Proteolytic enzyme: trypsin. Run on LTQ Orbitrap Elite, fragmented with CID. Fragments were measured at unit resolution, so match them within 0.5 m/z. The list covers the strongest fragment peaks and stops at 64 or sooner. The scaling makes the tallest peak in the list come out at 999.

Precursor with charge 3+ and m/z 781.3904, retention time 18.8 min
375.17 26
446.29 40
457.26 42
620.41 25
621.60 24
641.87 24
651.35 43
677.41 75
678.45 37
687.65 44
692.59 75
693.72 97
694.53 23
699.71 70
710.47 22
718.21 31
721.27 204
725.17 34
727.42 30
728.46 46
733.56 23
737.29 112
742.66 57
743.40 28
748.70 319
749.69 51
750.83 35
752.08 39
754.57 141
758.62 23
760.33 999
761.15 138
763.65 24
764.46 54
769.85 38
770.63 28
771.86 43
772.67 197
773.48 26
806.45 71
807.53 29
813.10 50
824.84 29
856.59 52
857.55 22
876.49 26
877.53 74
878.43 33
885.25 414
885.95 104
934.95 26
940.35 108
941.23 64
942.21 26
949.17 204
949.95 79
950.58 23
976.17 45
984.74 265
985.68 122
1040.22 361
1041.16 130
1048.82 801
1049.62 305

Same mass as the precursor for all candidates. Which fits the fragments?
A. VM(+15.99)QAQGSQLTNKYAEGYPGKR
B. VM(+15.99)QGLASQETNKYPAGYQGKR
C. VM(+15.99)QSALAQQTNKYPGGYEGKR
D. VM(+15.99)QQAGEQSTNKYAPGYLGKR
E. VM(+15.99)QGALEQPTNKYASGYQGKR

Answer: A, VM(+15.99)QAQGSQLTNKYAEGYPGKR.

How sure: 99%
What each peak is:
375.17	b3
446.29	b4
457.26	y4
620.41	y5
641.87	y11^2
677.41	y6
678.45	y6 iso1
693.72	y19-18^3 or y19-17^3
718.21	b7
748.70	y20^3 or y13^2
806.45	y7
807.53	y7 iso1
813.10	y14^2
856.59	y15^2
877.53	y8
878.43	y8 iso1
885.25	y16^2
940.35	y17-18^2 or y17-17^2
949.17	y17^2
984.74	y18^2
1048.82	y19^2